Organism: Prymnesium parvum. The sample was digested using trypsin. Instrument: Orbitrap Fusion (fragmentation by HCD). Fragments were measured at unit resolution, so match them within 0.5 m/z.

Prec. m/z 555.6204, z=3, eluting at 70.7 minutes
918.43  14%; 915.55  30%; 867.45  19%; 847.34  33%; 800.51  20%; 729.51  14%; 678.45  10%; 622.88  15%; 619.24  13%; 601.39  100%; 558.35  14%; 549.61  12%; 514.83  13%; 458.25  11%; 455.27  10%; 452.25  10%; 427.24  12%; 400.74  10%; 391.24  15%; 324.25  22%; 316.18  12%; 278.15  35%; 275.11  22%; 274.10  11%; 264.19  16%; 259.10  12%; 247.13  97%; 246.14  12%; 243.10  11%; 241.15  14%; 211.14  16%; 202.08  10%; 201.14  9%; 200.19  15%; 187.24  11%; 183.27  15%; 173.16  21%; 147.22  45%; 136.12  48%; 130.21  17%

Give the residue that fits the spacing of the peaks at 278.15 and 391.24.
Observed difference: 113.09. Matching residue: leucine or isoleucine (L/I). Residue mass: 113.08.

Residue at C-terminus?
Lysine [K].

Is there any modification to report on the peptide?
No, nothing to report.

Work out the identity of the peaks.
147.22 -> y1, 278.15 -> y2, 391.24 -> y3, 601.39 -> y5, 729.51 -> y6, 800.51 -> y7, 400.74 -> y7++, 915.55 -> y8, 458.25 -> y8++, 514.83 -> y9++, 558.35 -> y10++, 622.88 -> y11++, 678.45 -> y12-H2O++, 274.10 -> b2-H2O, 275.11 -> b2-NH3, 619.24 -> b5-H2O, 847.34 -> b7-H2O, 918.43 -> b8-H2O, 264.19 -> a2, 136.12 -> imm Y

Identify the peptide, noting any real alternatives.
QYEESLDAKPLLMK
How sure: very high, 99%
Next best: -

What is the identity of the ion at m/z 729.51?
m/z 729.51, ion y6, the last 6 residues (KPLLMK), charge 1+.

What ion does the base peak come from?
The identity of the m/z 601.39 peak is y5: the last 5 residues (PLLMK), charge 1+.

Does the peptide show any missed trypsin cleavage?
Count: 0.

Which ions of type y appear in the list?
y1, y2, y3, y5, y6, y7, y8, y9, y10 and y11.